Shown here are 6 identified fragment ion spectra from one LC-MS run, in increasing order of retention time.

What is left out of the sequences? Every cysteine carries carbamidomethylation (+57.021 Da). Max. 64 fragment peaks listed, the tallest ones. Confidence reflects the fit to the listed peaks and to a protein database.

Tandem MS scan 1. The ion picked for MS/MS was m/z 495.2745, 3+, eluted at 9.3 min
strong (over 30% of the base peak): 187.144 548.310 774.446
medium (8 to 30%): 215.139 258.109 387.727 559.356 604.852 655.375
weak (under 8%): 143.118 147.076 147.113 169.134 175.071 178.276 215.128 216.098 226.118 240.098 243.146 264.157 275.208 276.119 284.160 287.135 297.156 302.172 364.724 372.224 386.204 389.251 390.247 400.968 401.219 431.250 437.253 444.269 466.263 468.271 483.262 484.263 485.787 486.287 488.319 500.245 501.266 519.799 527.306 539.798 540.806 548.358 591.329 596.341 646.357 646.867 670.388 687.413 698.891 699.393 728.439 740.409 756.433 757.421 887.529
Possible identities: {"SSTLGGRGQLHSRK": 0.99}
Formula: C60H106N24O20 | Theoretical neutral mass: 1482.8015 Da | Bonds covered: 8 of 13
Explained peaks: y10(2+) = 548.31 | y11(2+) = 604.85 | y12(2+) = 655.38 | b3-H2O = 258.11 | b2 = 175.07 | a2 = 147.08 | y12(3+) = 437.25 | y13(2+) 13C = 699.39 | y11-NH3(2+) = 596.34 | y13(2+) = 698.89 | y1 = 147.11 | y9(2+) = 519.80 | y3 = 390.25 | y13(3+) = 466.26 | y10-NH3(2+) = 539.80 | b3 = 276.12 | y4(2+) = 264.16 | y4 = 527.31 | y12-NH3(2+) = 646.87
Likely co-fragmented peptide: TISQAVNKK, charge 2, m/z 494.79; its peaks: b2 = 215.14 | y2 = 275.21 | b3 = 302.17 | y3 = 389.25 | y4 = 488.32 | b5 = 501.27 | y5 = 559.36 | y6 = 687.41 | y7 = 774.45 | y8 = 887.53

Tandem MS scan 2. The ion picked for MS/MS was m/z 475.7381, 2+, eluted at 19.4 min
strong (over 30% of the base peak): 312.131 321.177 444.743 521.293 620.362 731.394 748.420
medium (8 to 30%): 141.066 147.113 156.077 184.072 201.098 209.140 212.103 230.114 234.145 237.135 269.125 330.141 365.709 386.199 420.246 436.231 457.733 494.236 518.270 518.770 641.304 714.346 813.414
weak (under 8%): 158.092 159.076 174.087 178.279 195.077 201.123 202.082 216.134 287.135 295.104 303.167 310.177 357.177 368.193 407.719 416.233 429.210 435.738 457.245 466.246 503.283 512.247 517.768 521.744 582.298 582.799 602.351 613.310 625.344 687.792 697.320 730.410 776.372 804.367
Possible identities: {"HVQEFYK": 0.90}
Formula: C45H63N11O12 | Theoretical neutral mass: 949.4658 Da | Bonds covered: 5 of 6 | Species: Homo sapiens
Explained peaks: y1 = 147.11 | y6 = 813.41 | a2 = 209.14 | b4 = 494.24 | b5 = 641.30 | y5 = 714.35 | b2 = 237.14 | y2 = 310.18 | y3 = 457.25 | y5-NH3 = 697.32 | b6 = 804.37 | a5 = 613.31 | a6 = 776.37

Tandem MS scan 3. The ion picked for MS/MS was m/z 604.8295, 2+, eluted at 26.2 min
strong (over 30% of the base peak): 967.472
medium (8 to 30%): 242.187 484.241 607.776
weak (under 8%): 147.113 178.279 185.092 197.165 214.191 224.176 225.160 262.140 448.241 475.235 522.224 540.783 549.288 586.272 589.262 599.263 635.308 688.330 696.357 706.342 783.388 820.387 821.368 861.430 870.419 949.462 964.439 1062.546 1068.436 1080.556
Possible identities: {"KIPSSFTSVDK": 0.99}
Formula: C54H89N13O18 | Theoretical neutral mass: 1207.6449 Da | Bonds covered: 9 of 10 | Species: Homo sapiens
Explained peaks: y9 = 967.47 | y9(2+) = 484.24 | b2 = 242.19 | y8 = 870.42 | y10 = 1080.56 | y7 = 783.39 | y9-H2O = 949.46 | b2-H2O = 224.18 | y5 = 549.29 | y1 = 147.11 | y10(2+) = 540.78 | y4 = 448.24 | y2 = 262.14 | y6 = 696.36 | a2 = 214.19 | b10 = 1062.55 | int. PS = 185.09 | b2-NH3 = 225.16 | y9-H2O(2+) = 475.24

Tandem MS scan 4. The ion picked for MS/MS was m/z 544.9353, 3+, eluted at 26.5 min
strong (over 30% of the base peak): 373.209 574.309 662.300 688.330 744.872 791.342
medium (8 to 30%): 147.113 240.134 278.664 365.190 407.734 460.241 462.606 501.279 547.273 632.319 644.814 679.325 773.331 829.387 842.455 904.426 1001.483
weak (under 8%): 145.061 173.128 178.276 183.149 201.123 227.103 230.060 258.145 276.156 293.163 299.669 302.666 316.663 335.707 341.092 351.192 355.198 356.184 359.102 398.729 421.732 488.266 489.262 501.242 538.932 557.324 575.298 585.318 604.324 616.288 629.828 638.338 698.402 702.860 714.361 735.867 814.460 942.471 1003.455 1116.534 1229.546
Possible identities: {"GSISRMPIEDSSPEK": 0.99}
Formula: C67H113N19O26S | Theoretical neutral mass: 1631.7825 Da | Bonds covered: 13 of 14 | Species: Homo sapiens
Explained peaks: y12(2+) = 688.33 | y7 = 791.34 | y13(2+) = 744.87 | y3 = 373.21 | y6 = 662.30 | b6 = 632.32 | y5 = 547.27 | b7(2+) = 365.19 | b5 = 501.28 | y7-H2O = 773.33 | b8 = 842.46 | y9 = 1001.48 | y8 = 904.43 | y1 = 147.11 | b3-H2O = 240.13 | y11(2+) = 644.81 | y4 = 460.24 | b13(2+) = 679.33 | int. PE = 227.10 | b2 = 145.06 | int. SI-CO = 173.13 | a6 = 604.32 | y3-NH3 = 356.18 | a8 = 814.46 | y2 = 276.16 | b3 = 258.15 | y3-H2O = 355.20 | y9(2+) = 501.24 | y13-H2O(2+) = 735.87 | b6(2+) = 316.66 | b8(2+) = 421.73 | int. ISRM = 488.27 | p-H2O(3+) = 538.93 | int. SI = 201.12

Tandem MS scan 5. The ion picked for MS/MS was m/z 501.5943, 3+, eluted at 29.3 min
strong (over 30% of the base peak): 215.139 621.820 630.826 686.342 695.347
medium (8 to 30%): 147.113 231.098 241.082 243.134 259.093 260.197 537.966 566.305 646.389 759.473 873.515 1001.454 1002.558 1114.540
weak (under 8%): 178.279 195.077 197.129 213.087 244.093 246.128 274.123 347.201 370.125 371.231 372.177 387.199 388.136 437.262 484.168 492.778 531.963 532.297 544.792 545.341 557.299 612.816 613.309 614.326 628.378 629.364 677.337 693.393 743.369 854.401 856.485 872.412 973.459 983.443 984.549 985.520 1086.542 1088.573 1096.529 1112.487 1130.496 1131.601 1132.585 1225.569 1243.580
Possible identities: {"LEEEENLTRELK": 0.99}
Formula: C63H107N17O25 | Theoretical neutral mass: 1501.7624 Da | Bonds covered: 11 of 11
Explained peaks: y10(2+) = 630.83 | y11(2+) = 695.35 | a2 = 215.14 | y10-H2O(2+) = 621.82 | y11-H2O(2+) = 686.34 | b2 = 243.13 | y9(2+) = 566.31 | y5 = 646.39 | y2 = 260.20 | y7 = 873.52 | y8 = 1002.56 | y1 = 147.11 | int. EE-H2O = 241.08 | y6 = 759.47 | int. EE = 259.09 | int. EE-CO = 231.10 | b9 = 1114.54 | y9-H2O(2+) = 557.30 | y7(2+) = 437.26 | b10 = 1243.58 | y4 = 545.34 | y9 = 1131.60 | y8-H2O(2+) = 492.78 | int. EEE-H2O = 370.13 | b9-H2O = 1096.53 | int. EEE = 388.14 | b10-H2O = 1225.57 | y5-H2O = 628.38 | a9 = 1086.54 | y5-NH3 = 629.36 | y7-NH3 = 856.49 | y8-H2O = 984.55 | int. TRE = 387.20 | b3 = 372.18 | int. EN = 244.09 | y3-H2O = 371.23

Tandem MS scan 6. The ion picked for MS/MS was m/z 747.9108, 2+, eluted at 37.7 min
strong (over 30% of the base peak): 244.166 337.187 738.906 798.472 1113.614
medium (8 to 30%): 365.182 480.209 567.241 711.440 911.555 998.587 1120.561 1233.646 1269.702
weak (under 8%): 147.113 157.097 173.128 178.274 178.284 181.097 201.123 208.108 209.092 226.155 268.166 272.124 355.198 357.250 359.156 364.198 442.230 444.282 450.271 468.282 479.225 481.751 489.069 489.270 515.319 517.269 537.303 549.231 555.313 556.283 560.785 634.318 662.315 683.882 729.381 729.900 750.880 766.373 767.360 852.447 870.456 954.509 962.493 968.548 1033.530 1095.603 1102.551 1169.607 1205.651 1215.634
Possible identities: {"QPGVDSLSPVASLPK": 0.99}
Formula: C66H111N17O22 | Theoretical neutral mass: 1493.8090 Da | Bonds covered: 12 of 14 | Species: Homo sapiens
Explained peaks: p-H2O(2+) = 738.91 | y2 = 244.17 | y11 = 1113.61 | y8 = 798.47 | y7 = 711.44 | y10 = 998.59 | b13-H2O = 1233.65 | b4-NH3 = 365.18 | b5-NH3 = 480.21 | y9 = 911.56 | b6-NH3 = 567.24 | b12-H2O = 1120.56 | y13 = 1269.70 | int. GVD = 272.12 | y4 = 444.28 | y2-H2O = 226.16 | y5 = 515.32 | y14(2+) = 683.88 | b8-H2O = 766.37 | b2-NH3 = 209.09 | y11-H2O = 1095.60 | y3 = 357.25 | b2-H2O = 208.11 | b8-NH3 = 767.36 | b5-H2O = 479.23 | int. SL-CO = 173.13 | y1 = 147.11 | b10-H2O = 962.49 | b11-H2O = 1033.53 | int. SPVA = 355.20 | int. PVASL = 468.28 | int. PVA = 268.17 | int. GV = 157.10 | b4-H2O = 364.20 | int. GVDS = 359.16 | int. SL = 201.12

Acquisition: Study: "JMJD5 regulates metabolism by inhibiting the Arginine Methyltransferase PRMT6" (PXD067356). The study's record names Homo sapiens and Mus musculus. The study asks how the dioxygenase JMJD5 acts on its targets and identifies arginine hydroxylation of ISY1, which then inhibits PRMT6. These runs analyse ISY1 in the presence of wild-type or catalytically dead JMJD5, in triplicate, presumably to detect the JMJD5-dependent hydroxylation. Sample conditions: genotype: JMJD5 catalytically dead mutant. Digestion protease: trypsin. The instrument was Orbitrap Fusion Lumos, and the fragmentation method was HCD.